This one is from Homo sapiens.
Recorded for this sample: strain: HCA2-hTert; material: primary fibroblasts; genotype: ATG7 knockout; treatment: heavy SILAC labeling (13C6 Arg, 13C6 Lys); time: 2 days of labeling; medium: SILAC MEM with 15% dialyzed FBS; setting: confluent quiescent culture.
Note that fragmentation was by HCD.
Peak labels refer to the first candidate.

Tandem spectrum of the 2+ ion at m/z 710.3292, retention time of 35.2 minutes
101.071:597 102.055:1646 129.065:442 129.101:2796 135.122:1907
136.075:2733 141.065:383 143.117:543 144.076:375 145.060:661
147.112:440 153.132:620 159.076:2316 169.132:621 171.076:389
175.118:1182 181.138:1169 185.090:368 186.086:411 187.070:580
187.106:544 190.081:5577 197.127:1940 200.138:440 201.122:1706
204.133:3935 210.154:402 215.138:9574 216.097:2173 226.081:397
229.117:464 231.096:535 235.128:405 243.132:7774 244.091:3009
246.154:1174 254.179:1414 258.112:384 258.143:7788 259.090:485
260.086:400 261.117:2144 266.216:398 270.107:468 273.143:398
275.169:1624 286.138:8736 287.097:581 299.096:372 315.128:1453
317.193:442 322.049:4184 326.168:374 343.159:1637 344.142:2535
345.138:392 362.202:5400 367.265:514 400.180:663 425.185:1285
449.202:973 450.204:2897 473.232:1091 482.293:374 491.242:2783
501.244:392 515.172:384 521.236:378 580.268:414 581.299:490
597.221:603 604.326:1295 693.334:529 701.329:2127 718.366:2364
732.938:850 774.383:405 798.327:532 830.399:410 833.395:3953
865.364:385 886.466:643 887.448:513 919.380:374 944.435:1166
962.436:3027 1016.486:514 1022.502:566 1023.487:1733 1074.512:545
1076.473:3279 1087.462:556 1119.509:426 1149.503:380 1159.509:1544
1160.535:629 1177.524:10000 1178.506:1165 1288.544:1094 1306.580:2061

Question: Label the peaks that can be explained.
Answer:
204.13 y2 +KG
275.17 y3 +A
362.20 y4 +S
491.24 y5 +E
604.33 y6 +L
718.37 y7 +N
833.40 y8 +N(+0.98)
962.44 y9 +E
1076.47 y10 +N
1177.52 y11 +T
243.13 b2 +IE
187.11 y2-NH3
258.14 y3-NH3
473.23 y5-H2O
1159.51 y11-H2O
1288.54 y12-H2O
326.17 b3-H2O
798.33 b7-H2O
215.14 a2
701.33 parent-H2O^2
141.07 int(SA-H2O)
159.08 int(SA)
200.14 int(AK)
216.10 int(TN)
226.08 int(NE-H2O)
231.10 int(ET)
244.09 int(NE)
343.16 int(N(+0.98)NL)
345.14 int(ETN)
102.06 E immonium

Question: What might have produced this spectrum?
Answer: IETNEN(+0.98)NLESAKG, probability 0.95

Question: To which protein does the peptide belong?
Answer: Cytoskeleton-associated protein 4 (CKAP4, Q07065), residues 567 to 579.